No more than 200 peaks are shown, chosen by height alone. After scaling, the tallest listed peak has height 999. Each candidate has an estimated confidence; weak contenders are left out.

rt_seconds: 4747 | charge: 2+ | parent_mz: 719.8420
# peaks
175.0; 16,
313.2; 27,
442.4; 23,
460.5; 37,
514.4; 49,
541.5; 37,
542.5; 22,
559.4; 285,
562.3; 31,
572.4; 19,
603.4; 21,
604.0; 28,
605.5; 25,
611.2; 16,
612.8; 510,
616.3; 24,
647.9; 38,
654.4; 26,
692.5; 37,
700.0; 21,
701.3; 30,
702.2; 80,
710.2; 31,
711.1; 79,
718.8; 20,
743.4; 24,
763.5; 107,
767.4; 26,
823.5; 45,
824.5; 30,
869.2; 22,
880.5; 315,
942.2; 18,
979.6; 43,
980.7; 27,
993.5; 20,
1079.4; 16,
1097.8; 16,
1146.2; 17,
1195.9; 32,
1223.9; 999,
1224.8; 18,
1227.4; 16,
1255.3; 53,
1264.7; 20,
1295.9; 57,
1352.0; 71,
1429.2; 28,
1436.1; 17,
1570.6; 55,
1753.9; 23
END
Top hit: SGAPFVGFNDSGGAR
Assignment confidence: 99%
Other possibilities: n/a
Theoretical neutral mass: 1437.6637 Da | Precursor error: +4.0 ppm | Protein match: Propionyl-CoA carboxylase beta chain (pccB, A0A975B5Z8) | Protein's organism: Desulfonema limicola | Residues whose order the peaks leave open: S1-G2, D10-A14
Ions assigned: 562.3 y6, 823.5 y8, 880.5 y9, 979.6 y10, 1223.9 y12, 647.9 y13(2+), 313.2 b4, 460.5 b5, 559.4 b6, 763.5 b8, 1264.7 b14, 603.4 y12-18(2+), 442.4 b5-18, 541.5 b6-18, 711.1 parent-18(2+), 824.5 y8 iso1, 980.7 y10 iso1, 1224.8 y12 iso1

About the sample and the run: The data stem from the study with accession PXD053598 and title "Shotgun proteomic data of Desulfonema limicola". This one is from Desulfonema limicola str. Jadebusen. Peptides were generated by digestion with trypsin. Mass spectrometer: Bruker Daltonics amaZon series. Fragment m/z values are accurate only to about 0.5.